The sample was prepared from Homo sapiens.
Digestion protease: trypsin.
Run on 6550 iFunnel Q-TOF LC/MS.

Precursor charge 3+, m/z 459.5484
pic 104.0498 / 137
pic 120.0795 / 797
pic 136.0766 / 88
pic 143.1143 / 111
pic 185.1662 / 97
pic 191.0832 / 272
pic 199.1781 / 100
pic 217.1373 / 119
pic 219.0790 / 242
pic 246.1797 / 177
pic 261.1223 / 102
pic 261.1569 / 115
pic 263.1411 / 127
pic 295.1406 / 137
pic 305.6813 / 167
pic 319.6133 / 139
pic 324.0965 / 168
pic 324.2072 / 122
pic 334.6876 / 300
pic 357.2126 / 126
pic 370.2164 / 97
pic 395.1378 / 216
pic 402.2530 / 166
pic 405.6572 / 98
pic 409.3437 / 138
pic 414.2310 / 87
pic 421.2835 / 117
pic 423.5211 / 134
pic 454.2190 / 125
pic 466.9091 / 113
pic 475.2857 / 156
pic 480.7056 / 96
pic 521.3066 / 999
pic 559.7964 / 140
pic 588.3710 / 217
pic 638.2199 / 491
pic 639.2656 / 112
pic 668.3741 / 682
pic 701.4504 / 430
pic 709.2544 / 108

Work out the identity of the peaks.
246.18 y2 +VK, 521.31 y4 +FQ, 261.16 y4++, 668.37 y5 +F, 334.69 y5++, 324.10 b2 +YC[Carbamidomethyl], 395.14 b3 +A, 638.22 b5 +QD, 709.25 b6 +A, 357.21 y3-NH3, 295.14 int(FF), 120.08 Imm-F, 136.08 Imm-Y

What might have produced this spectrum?
YC[Carbamidomethyl]AQDAFFQVK
Conf.: 0.99
Next best: nothing close